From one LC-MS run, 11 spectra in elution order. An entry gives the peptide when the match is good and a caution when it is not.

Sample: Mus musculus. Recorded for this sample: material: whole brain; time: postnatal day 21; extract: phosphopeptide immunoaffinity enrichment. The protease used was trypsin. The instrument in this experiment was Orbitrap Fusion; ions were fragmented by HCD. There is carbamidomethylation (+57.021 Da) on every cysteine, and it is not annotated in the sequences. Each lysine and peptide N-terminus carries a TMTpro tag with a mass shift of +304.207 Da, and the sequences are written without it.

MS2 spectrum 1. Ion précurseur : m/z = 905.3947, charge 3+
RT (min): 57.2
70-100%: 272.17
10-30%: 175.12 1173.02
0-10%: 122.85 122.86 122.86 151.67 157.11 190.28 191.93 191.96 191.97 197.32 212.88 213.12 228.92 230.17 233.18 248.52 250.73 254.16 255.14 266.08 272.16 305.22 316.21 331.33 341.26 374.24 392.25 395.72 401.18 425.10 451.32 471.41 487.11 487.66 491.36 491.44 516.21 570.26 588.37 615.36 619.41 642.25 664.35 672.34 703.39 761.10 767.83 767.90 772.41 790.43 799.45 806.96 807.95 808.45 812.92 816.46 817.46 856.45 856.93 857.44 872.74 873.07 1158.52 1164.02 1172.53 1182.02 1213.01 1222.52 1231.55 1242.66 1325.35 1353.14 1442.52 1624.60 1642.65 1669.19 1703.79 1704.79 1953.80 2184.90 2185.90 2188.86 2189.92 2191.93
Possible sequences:
* SPVDSLSSSSSSYDGS[Phospho]DREDPR: 40%
* SPVDSLS[Phospho]SSSSSYDGSDREDPR: 15%
* SPVDSLSSSSSS[Phospho]YDGSDREDPR: 5%
* SPVDSLSS[Phospho]SSSSYDGSDREDPR: 5%
* other: 35%
Too few site-determining ions to place the modification firmly.
Neutral mass: 2713.162 Da
Marked peaks (top candidate):
mz,ion
175.12,y1
272.17,y2
672.34,y5
392.25,b1
588.37,b3
703.39,b4
790.43,b5
1703.79,b14
157.11,y1-H2O
254.16,y2-H2O
255.14,y2-NH3
772.41,b5-H2O
1173.02,b20-H3PO4++
872.74,parent-H3PO4+++
401.18,int. DRE
516.21,int. DRED
305.22,intact tag
873.07,parent-H3PO4+++ isotope
1704.79,b14 isotope

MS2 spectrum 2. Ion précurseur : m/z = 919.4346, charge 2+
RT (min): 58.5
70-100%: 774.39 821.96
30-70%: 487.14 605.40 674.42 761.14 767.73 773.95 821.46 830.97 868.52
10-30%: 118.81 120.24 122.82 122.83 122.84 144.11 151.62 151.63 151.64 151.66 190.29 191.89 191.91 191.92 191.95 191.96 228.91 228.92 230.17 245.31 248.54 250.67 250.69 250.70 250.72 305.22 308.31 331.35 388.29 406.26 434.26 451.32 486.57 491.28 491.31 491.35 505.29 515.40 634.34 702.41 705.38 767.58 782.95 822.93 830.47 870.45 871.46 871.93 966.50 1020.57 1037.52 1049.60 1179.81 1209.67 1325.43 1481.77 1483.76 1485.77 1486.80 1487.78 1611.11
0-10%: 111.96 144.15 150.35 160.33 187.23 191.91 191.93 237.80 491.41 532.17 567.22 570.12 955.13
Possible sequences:
* EAEAS[Phospho]PPS[Phospho]PGK: 99%
Formula: C61[13C]14H124N14[15N]4O30P2
Monoisotopic mass: 1836.8557 Da
Neutral mass: 1836.855 Da
Marked peaks:
mz,ion
451.32,y1
605.40,y3
966.50,y6
434.26,b1
505.29,b2
634.34,b3
705.38,b4
674.42,y4-H3PO4
868.52,y6-H3PO4
774.39,b5-H3PO4
871.46,b6-H3PO4
406.26,a1
870.45,parent-H3PO4++
305.22,intact tag

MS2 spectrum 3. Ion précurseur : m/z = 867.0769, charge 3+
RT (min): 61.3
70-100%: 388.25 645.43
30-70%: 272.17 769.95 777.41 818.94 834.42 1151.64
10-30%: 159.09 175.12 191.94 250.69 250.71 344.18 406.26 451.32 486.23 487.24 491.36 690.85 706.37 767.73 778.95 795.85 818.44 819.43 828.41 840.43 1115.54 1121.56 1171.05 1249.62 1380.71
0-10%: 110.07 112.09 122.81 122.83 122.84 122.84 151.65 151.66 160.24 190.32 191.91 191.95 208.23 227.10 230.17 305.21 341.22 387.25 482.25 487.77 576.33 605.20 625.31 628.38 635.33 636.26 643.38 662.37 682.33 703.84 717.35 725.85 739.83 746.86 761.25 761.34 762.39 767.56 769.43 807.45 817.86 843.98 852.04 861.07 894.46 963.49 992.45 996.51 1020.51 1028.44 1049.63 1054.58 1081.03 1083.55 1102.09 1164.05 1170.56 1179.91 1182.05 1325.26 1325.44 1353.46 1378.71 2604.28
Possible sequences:
* SEGGAAWGTPEASQEELRS[Phospho]PR: 98%
Formula: C100[13C]7H169N30[15N]2O41P
Monoisotopic mass: 2598.2036 Da
Neutral mass: 2598.209 Da
Marked peaks:
mz,ion
175.12,y1
272.17,y2
635.33,b4
706.37,b5
777.41,b6
963.49,b7
1020.51,b8
1121.56,b9
1081.03,b18++
996.51,y8-H3PO4
1083.55,y9-H3PO4
690.85,y12-H3PO4++
1115.54,b19-H3PO4++
1164.05,b20-H3PO4++
834.42,parent-H3PO4+++
861.07,parent-H2O+++
112.09,imm(R-NH3)
159.09,imm(W)
305.21,intact tag

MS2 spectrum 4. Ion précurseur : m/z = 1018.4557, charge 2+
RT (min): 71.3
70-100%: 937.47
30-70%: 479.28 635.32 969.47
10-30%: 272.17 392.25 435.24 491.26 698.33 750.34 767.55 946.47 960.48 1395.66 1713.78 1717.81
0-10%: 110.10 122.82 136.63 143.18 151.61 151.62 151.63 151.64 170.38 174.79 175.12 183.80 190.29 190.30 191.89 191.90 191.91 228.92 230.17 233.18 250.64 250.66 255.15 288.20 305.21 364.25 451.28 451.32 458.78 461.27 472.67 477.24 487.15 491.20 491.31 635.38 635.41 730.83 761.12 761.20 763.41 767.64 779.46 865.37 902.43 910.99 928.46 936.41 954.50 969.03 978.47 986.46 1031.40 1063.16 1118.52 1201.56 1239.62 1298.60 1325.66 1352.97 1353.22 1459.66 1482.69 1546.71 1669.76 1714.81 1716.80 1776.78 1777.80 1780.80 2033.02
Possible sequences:
* SSPPM[Oxidation]LS[Phospho]ADDAEYPR: 99%
Formula: C77[13C]7H132N19[15N]2O33PS
Monoisotopic mass: 2034.8930 Da
Neutral mass: 2034.897 Da
Marked peaks:
mz,ion
175.12,y1
272.17,y2
435.24,y3
635.32,y5
750.34,y6
865.37,y7
936.41,y8
392.25,b1
479.28,b2
255.15,y2-NH3
1118.52,y10-H3PO4
1459.66,y13-H3PO4
461.27,b2-H2O
364.25,a1
451.28,a2
969.47,parent-H3PO4++
986.46,parent-CH4SO++
305.21,intact tag

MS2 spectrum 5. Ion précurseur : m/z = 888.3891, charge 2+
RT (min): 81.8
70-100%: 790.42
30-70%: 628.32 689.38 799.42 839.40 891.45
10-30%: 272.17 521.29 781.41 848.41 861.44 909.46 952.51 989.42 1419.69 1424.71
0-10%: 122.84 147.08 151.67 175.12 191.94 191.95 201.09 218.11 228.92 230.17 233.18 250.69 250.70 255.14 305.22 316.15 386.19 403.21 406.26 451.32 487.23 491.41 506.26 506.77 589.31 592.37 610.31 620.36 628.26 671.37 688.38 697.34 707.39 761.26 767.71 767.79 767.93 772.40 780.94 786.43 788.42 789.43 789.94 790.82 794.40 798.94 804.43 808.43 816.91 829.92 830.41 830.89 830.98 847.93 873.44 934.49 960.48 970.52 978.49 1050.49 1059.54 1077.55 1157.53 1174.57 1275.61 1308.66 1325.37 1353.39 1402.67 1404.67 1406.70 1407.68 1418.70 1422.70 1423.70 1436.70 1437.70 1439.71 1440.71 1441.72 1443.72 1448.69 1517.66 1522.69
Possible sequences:
* TDVS[Phospho]PPS[Phospho]PQMPR: 99%
Formula: C63[13C]7H117N17[15N]2O28P2S
Monoisotopic mass: 1774.7687 Da
Neutral mass: 1774.764 Da
Marked peaks:
mz,ion
175.12,y1
272.17,y2
403.21,y3
628.32,y5
989.42,y8
628.26,y10++
406.26,b1
521.29,b2
620.36,b3
255.14,y2-NH3
386.19,y3-NH3
697.34,y6-H3PO4
794.40,y7-H3PO4
891.45,y8-H3PO4
1157.53,y10-H3PO4
689.38,b4-H3PO4
786.43,b5-H3PO4
1050.49,b7-H3PO4
592.37,a3
839.40,parent-H3PO4++
305.22,intact tag

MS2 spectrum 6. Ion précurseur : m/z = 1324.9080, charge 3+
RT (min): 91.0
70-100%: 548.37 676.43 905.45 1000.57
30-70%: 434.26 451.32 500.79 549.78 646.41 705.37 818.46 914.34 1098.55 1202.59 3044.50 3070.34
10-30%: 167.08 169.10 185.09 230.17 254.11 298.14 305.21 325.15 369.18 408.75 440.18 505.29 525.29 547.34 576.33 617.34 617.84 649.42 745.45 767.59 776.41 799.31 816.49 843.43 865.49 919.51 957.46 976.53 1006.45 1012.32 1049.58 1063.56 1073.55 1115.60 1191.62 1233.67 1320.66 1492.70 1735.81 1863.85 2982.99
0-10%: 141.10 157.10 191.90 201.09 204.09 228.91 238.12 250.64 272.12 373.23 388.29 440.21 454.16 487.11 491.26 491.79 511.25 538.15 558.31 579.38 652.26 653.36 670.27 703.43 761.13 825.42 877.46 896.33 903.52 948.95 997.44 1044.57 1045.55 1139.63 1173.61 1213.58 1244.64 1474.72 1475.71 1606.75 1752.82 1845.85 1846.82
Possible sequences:
* ELVGDTGSQEGDNEQPS[Phospho]GSETEEDPSAS[Phospho]PQK: 45%
* ELVGDTGSQEGDNEQPSGS[Phospho]ETEEDPSAS[Phospho]PQK: 40%
* ELVGDTGSQEGDNEQPSGSET[Phospho]EEDPSAS[Phospho]PQK: 10%
Too few site-determining ions to place the modification firmly.
Neutral mass: 3971.702 Da
Marked peaks (top candidate):
mz,ion
451.32,y1
579.38,y2
676.43,y3
843.43,y4
1098.55,y7
549.78,y7++
1213.58,y8
434.26,b1
547.34,b2
646.41,b3
703.43,b4
818.46,b5
919.51,b6
976.53,b7
1063.56,b8
1191.62,b9
1320.66,b10
1492.70,b12
1606.75,b13
1863.85,b15
745.45,y4-H3PO4
825.42,y4-H2O
373.23,y4-H3PO4++
816.49,y5-H3PO4
408.75,y5-H3PO4++
903.52,y6-H3PO4
1000.57,y7-H3PO4
500.79,y7-H3PO4++
1115.60,y8-H3PO4
558.31,y8-H3PO4++
1244.64,y9-H3PO4
1006.45,y16-H3PO4++
1045.55,b8-H2O
1173.61,b9-H2O
1845.85,b15-H2O
1846.82,b15-NH3
157.10,int. VG
167.08,int. PS-H2O
185.09,int. PS
272.12,int. VGD
538.15,int. PS[Phospho]GSE
305.21,intact tag

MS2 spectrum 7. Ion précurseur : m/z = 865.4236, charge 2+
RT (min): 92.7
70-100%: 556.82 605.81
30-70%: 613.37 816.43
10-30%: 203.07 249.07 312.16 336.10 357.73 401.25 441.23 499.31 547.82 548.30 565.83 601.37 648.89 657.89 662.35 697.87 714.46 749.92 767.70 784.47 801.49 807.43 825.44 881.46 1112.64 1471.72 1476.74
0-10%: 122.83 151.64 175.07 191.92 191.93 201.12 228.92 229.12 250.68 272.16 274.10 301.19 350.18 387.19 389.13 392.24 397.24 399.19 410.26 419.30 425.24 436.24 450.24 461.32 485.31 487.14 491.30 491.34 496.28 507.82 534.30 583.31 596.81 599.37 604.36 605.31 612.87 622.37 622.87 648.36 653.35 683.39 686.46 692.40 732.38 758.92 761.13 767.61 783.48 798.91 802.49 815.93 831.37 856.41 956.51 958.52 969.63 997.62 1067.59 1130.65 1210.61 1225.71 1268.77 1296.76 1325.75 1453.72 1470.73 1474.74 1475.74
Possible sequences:
* RAS[Phospho]LSPVDLASDD: 99%
Formula: C63[13C]7H118N17[15N]2O29P
Monoisotopic mass: 1728.8256 Da
Neutral mass: 1728.833 Da
Marked peaks:
mz,ion
249.07,y2
336.10,y3
831.37,y8
461.32,b1
548.30,b7++
1210.61,b8
605.81,b8++
662.35,b9++
697.87,b10++
798.91,b12++
389.13,y4-H2O
601.37,b3-H3PO4
714.46,b4-H3PO4
801.49,b5-H3PO4
881.46,b5-H2O
997.62,b7-H3PO4
499.31,b7-H3PO4++
1112.64,b8-H3PO4
556.82,b8-H3PO4++
596.81,b8-H2O++
1225.71,b9-H3PO4
613.37,b9-H3PO4++
653.35,b9-H2O++
1296.76,b10-H3PO4
648.89,b10-H3PO4++
692.40,b11-H3PO4++
732.38,b11-H2O++
749.92,b12-H3PO4++
816.43,parent-H3PO4++
856.41,parent-H2O++
175.07,int. SD-CO
201.12,int. LS
203.07,int. SD
229.12,int. DL
272.16,int. LAS
274.10,int. ASD
312.16,int. PVD
387.19,int. DLAS
397.24,int. LSPV
399.19,int. SPVD
425.24,int. PVDL
496.28,int. PVDLA
583.31,int. PVDLAS

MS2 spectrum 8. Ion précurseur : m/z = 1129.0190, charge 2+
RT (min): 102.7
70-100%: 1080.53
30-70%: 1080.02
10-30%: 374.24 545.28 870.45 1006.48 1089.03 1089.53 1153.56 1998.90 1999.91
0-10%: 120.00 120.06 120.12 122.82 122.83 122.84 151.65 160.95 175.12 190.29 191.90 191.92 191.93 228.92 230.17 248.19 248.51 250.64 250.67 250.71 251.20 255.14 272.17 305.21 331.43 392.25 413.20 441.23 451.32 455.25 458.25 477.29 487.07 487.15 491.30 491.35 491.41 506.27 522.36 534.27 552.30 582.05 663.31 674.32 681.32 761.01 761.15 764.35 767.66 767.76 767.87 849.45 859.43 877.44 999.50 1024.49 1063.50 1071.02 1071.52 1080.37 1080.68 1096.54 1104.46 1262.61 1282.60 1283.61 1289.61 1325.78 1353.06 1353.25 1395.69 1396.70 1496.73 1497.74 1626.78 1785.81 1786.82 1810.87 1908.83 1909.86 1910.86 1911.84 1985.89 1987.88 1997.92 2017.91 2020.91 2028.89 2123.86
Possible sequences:
* S[Phospho]CETLEGPEPVESWPR: 80%
* SCET[Phospho]LEGPEPVESWPR: 15%
Too few site-determining ions to place the modification firmly.
Neutral mass: 2256.023 Da
Marked peaks (top candidate):
mz,ion
175.12,y1
272.17,y2
458.25,y3
545.28,y4
674.32,y5
870.45,y7
1096.54,y9
1153.56,y10
1282.60,y11
1395.69,y12
1496.73,y13
1785.81,y15
1104.46,b6
255.14,y2-NH3
441.23,y3-NH3
534.27,b2-H3PO4
663.31,b3-H3PO4
764.35,b4-H3PO4
877.44,b5-H3PO4
1006.48,b6-H3PO4
1063.50,b7-H3PO4
1289.61,b9-H3PO4
1080.02,parent-H3PO4++
413.20,int. PVES
305.21,intact tag
1080.53,parent-H3PO4++ isotope
1283.61,y11 isotope
1396.70,y12 isotope
1497.74,y13 isotope
1786.82,y15 isotope

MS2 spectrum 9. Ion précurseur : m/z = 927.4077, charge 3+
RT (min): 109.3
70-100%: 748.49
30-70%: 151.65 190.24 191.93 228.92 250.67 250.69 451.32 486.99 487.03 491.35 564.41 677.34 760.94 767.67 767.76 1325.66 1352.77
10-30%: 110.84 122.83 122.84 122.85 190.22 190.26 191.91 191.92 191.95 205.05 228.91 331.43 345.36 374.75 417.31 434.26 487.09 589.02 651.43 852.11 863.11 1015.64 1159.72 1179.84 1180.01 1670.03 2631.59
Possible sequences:
* ESSS[Phospho]PES[Phospho]FGTEEGDEPSLK: 50%
* ESS[Phospho]SPES[Phospho]FGTEEGDEPSLK: 15%
* ESSS[Phospho]PESFGT[Phospho]EEGDEPSLK: 10%
* other: 25%
Too few site-determining ions to place the modification firmly.
Neutral mass: 2779.201 Da
Marked peaks (top candidate):
mz,ion
451.32,y1
564.41,y2
651.43,y3
748.49,y4
374.75,y4++
434.26,b1
677.34,b4-H3PO4

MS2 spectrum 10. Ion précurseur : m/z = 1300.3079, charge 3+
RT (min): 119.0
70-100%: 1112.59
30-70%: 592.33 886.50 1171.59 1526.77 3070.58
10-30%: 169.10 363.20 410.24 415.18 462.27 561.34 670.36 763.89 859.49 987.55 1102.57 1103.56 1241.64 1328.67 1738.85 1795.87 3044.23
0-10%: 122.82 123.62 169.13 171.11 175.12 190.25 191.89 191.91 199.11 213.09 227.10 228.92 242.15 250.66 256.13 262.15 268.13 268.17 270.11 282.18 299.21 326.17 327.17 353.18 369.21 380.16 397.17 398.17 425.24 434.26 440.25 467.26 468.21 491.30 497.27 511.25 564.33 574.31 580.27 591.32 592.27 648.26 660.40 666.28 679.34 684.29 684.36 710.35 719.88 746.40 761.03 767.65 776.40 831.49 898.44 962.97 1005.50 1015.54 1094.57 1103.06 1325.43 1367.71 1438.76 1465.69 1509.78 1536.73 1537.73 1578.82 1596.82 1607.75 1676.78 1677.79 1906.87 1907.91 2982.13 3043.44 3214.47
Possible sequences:
* EGTPGLQDS[Phospho]PVAASPALQGPDPTSEPEPEVVVTSR: 99%
Formula: C158[13C]7H266N41[15N]2O63P
Monoisotopic mass: 3897.8846 Da
Neutral mass: 3897.902 Da
Marked peaks:
mz,ion
175.12,y1
262.15,y2
363.20,y3
462.27,y4
561.34,y5
660.40,y6
886.50,y8
1015.54,y9
1112.59,y10
1241.64,y11
1328.67,y12
1526.77,y14
763.89,y14++
1738.85,y16
1795.87,y17
898.44,y17++
1103.06,y21++
434.26,b1
592.33,b3
746.40,b5
859.49,b6
987.55,b7
1102.57,b8
1465.69,b11
1536.73,b12
1607.75,b13
574.31,b3-H2O
1171.59,b9-H3PO4
1367.71,b11-H3PO4
1438.76,b12-H3PO4
1509.78,b13-H3PO4
1596.82,b14-H3PO4
1676.78,b14-H2O
564.33,a3
831.49,a6
169.10,int. PA
171.11,int. GL
199.11,int. TP
213.09,int. PD
227.10,int. EP
242.15,int. LQ
256.13,int. GTP
268.17,int. PGL
270.11,int. GPD
282.18,int. PAL
326.17,int. PEV
327.17,int. AASP
369.21,int. TPGL
398.17,int. QGPD
410.24,int. PALQ
415.18,int. PTSE
425.24,int. PEVV
467.26,int. PALQG
511.25,int. PGLQD
1103.56,y21++ isotope
1537.73,b12 isotope
1677.79,b14-H2O isotope

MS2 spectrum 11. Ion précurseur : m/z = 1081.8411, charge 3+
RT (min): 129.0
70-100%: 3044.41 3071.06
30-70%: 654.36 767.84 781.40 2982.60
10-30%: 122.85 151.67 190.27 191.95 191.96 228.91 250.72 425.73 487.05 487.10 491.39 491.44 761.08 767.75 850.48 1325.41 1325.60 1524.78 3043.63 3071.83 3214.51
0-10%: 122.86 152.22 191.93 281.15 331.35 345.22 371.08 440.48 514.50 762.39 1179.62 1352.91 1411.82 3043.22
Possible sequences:
* TYET[Phospho]PPPS[Phospho]PGLDPTFSNQPVPPDAVR: 55%
* other: 45%
Neutral mass: 3242.501 Da
Marked peaks:
mz,ion
345.22,y3
654.36,y6
850.48,y8
1179.62,y11
1524.78,y14
781.40,b4-H3PO4